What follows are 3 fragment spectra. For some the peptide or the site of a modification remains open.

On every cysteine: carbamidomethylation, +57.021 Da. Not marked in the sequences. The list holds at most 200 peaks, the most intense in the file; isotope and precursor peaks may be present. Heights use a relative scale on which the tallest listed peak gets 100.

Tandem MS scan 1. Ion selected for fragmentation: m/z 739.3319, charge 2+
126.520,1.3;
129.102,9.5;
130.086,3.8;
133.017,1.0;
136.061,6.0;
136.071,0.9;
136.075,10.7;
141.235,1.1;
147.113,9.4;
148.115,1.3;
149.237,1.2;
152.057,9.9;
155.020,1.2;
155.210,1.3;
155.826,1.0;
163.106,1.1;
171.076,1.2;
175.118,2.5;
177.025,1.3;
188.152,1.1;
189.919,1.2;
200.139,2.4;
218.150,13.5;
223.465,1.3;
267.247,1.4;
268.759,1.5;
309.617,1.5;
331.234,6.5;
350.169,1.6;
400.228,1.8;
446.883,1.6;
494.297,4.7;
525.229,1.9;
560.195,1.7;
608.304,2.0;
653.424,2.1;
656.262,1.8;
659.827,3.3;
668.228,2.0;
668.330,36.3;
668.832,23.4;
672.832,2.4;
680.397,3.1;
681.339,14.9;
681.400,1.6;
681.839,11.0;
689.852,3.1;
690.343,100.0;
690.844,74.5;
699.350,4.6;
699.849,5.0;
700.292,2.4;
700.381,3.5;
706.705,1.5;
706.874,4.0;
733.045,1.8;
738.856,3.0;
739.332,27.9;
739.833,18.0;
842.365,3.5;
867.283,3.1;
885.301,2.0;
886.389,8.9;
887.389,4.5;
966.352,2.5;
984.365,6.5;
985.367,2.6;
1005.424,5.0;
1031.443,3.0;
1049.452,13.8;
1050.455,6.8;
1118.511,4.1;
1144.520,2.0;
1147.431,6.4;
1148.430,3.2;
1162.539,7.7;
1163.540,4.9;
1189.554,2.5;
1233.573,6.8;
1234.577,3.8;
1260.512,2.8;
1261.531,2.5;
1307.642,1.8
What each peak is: y1 +K = 147.11; y2 +A = 218.15; y3 +L = 331.23; y4 +Y = 494.30; y6 +SV = 680.40; b7 = 885.30; b8 +V = 984.37; b9 +Y = 1147.43; b10 +L = 1260.51; y1-H2O = 129.10; y1-NH3 = 130.09; y2-H2O = 200.14; b6-H3PO4 = 700.29; b7-H2O = 867.28; b8-H3PO4 = 886.39; b8-H2O = 966.35; b9-H3PO4 = 1049.45; b9-H3PO4 2+ = 525.23; b10-H3PO4 = 1162.54; b11-H3PO4 = 1233.57; prec-H3PO4 2+ = 690.34; prec 2+ = 739.33; internal SVY = 350.17; imm Y = 136.08; y1 iso1 = 148.12; y6 iso1 = 681.40; prec-H3PO4 2+ iso1 = 690.84; prec 2+ iso1 = 739.83; b8-H3PO4 iso1 = 887.39; b8 iso1 = 985.37; b9-H3PO4 iso1 = 1050.46; b9 iso1 = 1148.43; b10-H3PO4 iso1 = 1163.54; b11-H3PO4 iso1 = 1234.58; b10 iso1 = 1261.53
Matches:
1. [Acetyl]-STS[Phospho]REDSVYLAK 50%
2. [Acetyl]-S[Phospho]TSREDSVYLAK 25%
3. [Acetyl]-ST[Phospho]SREDSVYLAK 20%
The doubt is over which residue is modified.

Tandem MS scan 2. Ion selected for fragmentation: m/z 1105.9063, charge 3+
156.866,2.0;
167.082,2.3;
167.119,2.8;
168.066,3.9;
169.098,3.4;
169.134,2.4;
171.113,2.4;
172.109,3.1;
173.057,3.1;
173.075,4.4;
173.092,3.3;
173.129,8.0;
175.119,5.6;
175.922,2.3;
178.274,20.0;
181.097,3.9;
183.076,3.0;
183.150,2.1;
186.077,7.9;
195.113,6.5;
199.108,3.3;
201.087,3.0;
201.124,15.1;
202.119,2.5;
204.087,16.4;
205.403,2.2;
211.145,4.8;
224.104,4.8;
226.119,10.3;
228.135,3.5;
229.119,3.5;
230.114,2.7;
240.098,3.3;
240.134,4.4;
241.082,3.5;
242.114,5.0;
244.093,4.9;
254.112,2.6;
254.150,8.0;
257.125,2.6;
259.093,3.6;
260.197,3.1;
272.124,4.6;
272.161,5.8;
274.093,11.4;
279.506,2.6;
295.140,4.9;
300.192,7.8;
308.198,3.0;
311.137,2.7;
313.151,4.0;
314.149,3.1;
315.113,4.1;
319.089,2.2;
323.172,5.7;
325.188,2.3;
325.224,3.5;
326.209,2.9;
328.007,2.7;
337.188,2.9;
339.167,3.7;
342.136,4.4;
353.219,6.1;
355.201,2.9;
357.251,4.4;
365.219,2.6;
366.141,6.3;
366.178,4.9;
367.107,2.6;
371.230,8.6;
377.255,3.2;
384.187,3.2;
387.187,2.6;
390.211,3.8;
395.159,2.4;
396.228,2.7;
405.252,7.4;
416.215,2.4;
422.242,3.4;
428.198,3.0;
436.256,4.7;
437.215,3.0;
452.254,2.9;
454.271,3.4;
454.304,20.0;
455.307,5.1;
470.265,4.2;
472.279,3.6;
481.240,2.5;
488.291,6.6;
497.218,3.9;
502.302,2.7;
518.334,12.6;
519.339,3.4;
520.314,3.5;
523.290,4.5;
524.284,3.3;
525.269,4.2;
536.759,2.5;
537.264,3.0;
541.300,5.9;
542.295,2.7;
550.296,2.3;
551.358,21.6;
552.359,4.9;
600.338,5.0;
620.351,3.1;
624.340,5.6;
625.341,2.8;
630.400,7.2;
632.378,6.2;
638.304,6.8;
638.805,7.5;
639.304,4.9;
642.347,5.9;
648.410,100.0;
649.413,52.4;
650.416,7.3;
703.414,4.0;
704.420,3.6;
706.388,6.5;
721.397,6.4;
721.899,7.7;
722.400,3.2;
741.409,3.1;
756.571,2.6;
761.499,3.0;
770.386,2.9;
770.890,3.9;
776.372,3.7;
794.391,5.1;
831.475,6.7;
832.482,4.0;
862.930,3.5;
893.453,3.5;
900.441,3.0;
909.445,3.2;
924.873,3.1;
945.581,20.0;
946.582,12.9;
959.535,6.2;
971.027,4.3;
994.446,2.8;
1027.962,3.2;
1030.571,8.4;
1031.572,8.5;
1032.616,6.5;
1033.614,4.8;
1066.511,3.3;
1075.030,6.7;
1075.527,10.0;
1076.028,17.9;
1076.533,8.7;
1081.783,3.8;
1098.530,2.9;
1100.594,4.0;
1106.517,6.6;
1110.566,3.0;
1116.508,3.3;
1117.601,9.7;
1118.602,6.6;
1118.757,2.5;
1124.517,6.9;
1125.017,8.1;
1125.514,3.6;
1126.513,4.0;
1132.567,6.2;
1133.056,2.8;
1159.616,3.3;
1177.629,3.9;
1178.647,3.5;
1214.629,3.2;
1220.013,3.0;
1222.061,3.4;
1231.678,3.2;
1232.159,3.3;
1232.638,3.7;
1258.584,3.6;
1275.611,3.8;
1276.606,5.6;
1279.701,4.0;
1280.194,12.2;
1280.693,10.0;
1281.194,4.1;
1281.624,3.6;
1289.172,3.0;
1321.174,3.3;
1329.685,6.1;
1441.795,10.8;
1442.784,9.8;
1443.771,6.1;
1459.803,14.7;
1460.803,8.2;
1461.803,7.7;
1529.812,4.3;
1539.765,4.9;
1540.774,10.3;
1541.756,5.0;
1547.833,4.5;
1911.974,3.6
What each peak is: none made
Matches: no confident match

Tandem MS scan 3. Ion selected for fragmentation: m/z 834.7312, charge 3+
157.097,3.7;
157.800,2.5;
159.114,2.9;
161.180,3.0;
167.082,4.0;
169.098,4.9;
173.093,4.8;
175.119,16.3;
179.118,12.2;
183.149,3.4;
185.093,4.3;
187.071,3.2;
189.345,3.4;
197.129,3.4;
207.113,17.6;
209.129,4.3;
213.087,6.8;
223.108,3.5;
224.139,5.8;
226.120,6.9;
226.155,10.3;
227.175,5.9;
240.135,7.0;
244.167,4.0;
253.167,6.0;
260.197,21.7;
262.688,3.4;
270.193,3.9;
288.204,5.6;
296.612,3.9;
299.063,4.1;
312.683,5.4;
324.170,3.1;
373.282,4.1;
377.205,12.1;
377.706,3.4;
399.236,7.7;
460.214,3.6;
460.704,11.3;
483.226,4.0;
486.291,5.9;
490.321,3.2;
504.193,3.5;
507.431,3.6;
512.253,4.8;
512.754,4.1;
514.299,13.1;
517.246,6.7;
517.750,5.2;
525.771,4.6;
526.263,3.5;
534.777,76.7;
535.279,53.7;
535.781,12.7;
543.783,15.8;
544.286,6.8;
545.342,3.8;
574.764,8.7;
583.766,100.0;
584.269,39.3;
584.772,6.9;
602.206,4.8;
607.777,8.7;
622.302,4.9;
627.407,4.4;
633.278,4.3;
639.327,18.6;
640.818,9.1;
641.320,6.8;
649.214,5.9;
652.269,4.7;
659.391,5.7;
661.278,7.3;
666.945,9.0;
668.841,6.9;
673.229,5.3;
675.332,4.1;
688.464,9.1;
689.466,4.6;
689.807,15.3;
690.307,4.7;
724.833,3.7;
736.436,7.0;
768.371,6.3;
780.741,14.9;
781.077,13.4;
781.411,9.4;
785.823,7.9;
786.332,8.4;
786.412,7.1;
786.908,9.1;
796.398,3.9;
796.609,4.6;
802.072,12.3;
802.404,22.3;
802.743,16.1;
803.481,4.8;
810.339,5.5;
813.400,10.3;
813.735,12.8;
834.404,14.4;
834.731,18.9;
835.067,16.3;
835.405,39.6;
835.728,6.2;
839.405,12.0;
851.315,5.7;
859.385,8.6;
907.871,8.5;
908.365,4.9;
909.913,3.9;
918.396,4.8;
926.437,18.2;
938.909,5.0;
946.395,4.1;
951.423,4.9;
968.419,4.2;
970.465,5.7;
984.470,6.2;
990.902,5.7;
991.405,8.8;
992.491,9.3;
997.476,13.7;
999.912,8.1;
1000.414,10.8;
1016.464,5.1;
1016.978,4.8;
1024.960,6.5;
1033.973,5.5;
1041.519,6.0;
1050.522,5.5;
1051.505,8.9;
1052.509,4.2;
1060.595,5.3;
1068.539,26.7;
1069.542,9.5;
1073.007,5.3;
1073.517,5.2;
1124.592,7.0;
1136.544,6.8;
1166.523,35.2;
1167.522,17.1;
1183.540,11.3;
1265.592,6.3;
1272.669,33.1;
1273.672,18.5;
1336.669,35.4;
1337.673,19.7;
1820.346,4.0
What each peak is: y2 +LK = 260.20; y3 +I = 373.28; y6 +TTL = 688.46; y10 = 1124.59; y12 +PD = 1336.67; y12 2+ = 668.84; b2 +IR = 270.19; b3 +E = 399.24; b8 = 1051.51; b9 +D = 1166.52; b9 2+ = 583.77; b11 2+ +PD = 689.81; b15 2+ = 907.87; y10-CH4SO = 1060.60; y12-CH4SO = 1272.67; b2-NH3 = 253.17; b5-H3PO4 2+ = 312.68; b6-H3PO4 2+ = 377.21; b7-H2O 2+ = 460.70; b8-H2O 2+ = 517.25; b9-H3PO4 = 1068.54; b9-H3PO4 2+ = 534.78; b9-H2O 2+ = 574.76; b11-H3PO4 2+ = 640.82; b17-H2O 2+ = 999.91; b18-H3PO4 2+ = 1016.46; b19-H3PO4 2+ = 1073.01; prec-H3PO4 3+ = 802.07; prec-CH4SO 3+ = 813.40; prec 3+ = 834.73; internal DP-CO = 185.09; internal DP = 213.09; internal LI = 227.18; internal PDSSM[Oxidation]D = 649.21; b6-H3PO4 2+ iso1 = 377.71; b8-H2O 2+ iso1 = 517.75; b9-H3PO4 2+ iso1 = 535.28; b9-H3PO4 2+ iso2 = 535.78; b9 2+ iso1 = 584.27; b9 2+ iso2 = 584.77; b11-H3PO4 2+ iso1 = 641.32; y6 iso1 = 689.47; b11 2+ iso1 = 690.31; prec-H3PO4 3+ iso1 = 802.40; prec-H3PO4 3+ iso2 = 802.74; prec-CH4SO 3+ iso1 = 813.74; prec 3+ iso1 = 835.07; prec 3+ iso2 = 835.41; prec 3+ iso3 = 835.73; b15 2+ iso1 = 908.37; b17-H2O 2+ iso1 = 1000.41; b18-H3PO4 2+ iso1 = 1016.98; b8 iso1 = 1052.51; b9-H3PO4 iso1 = 1069.54; b19-H3PO4 2+ iso1 = 1073.52; b9 iso1 = 1167.52; y12-CH4SO iso1 = 1273.67; y12 iso1 = 1337.67
Matches:
1. IRERS[Phospho]ESLDPDSSM[Oxidation]DTTLILK 95%
Error: -0.1 ppm
Stretches of unproven order: I1-R2, R4-L8, P10-D11, S12-D15, T16-L18, L20-K21

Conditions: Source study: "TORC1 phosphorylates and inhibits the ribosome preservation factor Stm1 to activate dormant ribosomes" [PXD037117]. Organisms in this study: Saccharomyces cerevisiae and Homo sapiens. The mass spectrometer used for acquisition was Orbitrap Fusion Lumos.